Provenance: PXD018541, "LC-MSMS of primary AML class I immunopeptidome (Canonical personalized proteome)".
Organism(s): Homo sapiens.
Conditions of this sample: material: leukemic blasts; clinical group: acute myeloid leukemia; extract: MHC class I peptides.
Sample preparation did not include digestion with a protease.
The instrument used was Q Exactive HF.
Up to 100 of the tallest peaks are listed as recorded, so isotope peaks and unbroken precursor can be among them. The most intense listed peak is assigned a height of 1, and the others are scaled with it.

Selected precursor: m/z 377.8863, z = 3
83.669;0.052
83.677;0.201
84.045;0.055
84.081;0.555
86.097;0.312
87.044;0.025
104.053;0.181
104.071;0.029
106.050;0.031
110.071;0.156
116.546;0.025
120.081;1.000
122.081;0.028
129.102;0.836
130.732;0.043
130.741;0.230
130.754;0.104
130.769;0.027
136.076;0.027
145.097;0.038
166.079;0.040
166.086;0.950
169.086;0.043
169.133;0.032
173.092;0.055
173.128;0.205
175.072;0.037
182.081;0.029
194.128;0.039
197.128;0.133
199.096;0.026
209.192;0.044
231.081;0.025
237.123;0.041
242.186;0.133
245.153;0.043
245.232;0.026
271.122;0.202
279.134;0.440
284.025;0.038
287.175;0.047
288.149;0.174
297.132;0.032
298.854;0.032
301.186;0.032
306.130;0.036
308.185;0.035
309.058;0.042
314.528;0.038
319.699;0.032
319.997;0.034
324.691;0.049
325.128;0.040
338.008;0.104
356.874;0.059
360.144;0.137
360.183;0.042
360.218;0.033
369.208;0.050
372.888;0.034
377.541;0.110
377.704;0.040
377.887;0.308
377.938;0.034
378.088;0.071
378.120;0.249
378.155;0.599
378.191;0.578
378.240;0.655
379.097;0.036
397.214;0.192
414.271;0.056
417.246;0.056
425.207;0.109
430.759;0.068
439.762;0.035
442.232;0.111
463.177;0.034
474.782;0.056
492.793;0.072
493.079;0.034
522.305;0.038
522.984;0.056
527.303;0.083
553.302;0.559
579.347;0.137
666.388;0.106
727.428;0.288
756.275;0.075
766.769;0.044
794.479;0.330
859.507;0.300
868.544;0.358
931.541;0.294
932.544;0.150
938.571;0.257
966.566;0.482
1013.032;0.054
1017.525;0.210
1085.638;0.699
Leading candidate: MRHKLKTAF
Chance of being right: 0.99
Formula: C51H86N16O11S
Calculated mass: 1130.6383 Da
Cleavages seen: 7 of 8
From protein: FACT complex subunit SPT16 (SUPT16H, Q9Y5B9)
Location: 772-780
Observed mass: 1130.637 Da
Peak identities: 84.081 [K-NH3 immonium]; 86.097 [L/I immonium]; 104.053 [M immonium]; 110.071 [H immonium]; 120.081 [F immonium]; 166.086 [y1]; 237.123 [y2]; 271.122 [b2-NH3]; 288.149 [b2]; 301.186 [int(KTA)]; 324.691 [b5-H2O 2+]; 377.887 [parent 3+]; 397.214 [a3]; 414.271 [int(LKTA)]; 425.207 [b3]; 474.782 [b8-H2O 2+]; 553.302 [b4]; 579.347 [y5]; 666.388 [b5]; 794.479 [b6]; 938.571 [a8]; 966.566 [b8]